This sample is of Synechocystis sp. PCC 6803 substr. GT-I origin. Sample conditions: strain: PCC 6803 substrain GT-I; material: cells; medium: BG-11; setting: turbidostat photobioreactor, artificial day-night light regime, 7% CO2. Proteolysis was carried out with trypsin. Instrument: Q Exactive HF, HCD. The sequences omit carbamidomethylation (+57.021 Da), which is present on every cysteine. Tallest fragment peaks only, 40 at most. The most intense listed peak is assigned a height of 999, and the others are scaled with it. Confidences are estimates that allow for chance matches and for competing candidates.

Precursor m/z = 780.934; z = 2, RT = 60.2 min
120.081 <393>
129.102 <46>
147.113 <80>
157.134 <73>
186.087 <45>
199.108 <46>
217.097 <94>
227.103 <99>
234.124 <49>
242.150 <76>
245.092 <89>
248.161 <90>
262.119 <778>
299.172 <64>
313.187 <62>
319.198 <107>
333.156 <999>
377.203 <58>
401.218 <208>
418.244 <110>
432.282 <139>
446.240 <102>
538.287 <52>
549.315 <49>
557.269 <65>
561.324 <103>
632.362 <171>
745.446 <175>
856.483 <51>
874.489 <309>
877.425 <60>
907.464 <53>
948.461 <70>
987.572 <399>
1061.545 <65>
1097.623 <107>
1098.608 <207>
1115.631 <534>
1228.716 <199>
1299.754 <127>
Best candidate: FNAIQLELAELATK
How sure: almost certain
Calculated monoisotopic mass: 1559.8559 Da | Share of listed intensity explained: 87% | Backbone bonds with an ion: 12 of 13 | Order not shown by the fragments: F1-N2
Peaks accounted for:
  120.081 imm. F
  129.102 y1-H2O+
  147.113 y1+
  186.087 internal NA
  234.124 a2+
  242.150 internal IQ
  245.092 b2-NH3+
  248.161 y2+
  262.119 b2+
  299.172 internal NAI
  313.187 internal AIQ
  319.198 y3+
  333.156 b3+
  418.244 a4+
  432.282 y4+
  446.240 b4+
  549.315 y10-H2O++
  557.269 b5-NH3+
  561.324 y5+
  632.362 y6+
  745.446 y7+
  856.483 y8-H2O+
  874.489 y8+
  987.572 y9+
  1097.623 y10-H2O+
  1098.608 y10-NH3+
  1115.631 y10+
  1228.716 y11+
  1299.754 y12+